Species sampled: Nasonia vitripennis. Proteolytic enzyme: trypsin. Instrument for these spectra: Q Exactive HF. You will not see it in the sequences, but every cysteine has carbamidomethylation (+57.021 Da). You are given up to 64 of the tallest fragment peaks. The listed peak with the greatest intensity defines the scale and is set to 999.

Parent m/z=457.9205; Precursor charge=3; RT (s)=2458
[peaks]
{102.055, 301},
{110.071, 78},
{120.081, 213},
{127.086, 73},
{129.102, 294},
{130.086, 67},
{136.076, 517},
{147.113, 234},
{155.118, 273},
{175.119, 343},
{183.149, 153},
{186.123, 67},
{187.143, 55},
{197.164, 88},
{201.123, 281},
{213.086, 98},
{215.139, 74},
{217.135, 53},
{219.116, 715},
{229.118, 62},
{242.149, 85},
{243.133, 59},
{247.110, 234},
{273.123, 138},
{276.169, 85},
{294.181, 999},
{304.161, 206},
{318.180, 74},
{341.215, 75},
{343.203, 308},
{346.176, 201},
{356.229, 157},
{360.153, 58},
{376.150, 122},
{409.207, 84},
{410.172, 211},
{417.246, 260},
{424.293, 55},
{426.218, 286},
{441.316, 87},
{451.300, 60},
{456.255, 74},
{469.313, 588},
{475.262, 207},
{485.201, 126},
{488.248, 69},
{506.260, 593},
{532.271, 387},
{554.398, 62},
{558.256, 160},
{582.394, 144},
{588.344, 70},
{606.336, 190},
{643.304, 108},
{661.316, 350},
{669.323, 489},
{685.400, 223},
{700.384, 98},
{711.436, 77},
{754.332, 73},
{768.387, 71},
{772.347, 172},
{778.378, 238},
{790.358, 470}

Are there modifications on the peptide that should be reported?
No, nothing to report.

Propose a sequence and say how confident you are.
KVQIIEEDLER [0.99]

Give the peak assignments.
immonium E at 102.06 | y1+ at 175.12 | y2+ at 304.16 | internal-VQI at 341.22 | b3+ at 356.23 | y3+ at 417.25 | a4+ at 441.32 | b4-H2O+ at 451.30 | b4+ at 469.31 | y4+ at 532.27 | a5+ at 554.40 | b5+ at 582.39 | y5-H2O+ at 643.30 | y5+ at 661.32 | b6+ at 711.44 | y6-H2O+ at 772.35 | y6+ at 790.36
Further peaks fit a co-eluting peptide: M[+15.9949]VYPDFK [z=2] - y1+ at 147.11 | b2+ at 247.11 | y2+ at 294.18 | y3+ at 409.21 | b3+ at 410.17 | y4+ at 506.26 | y5+ at 669.32 | y6+ at 768.39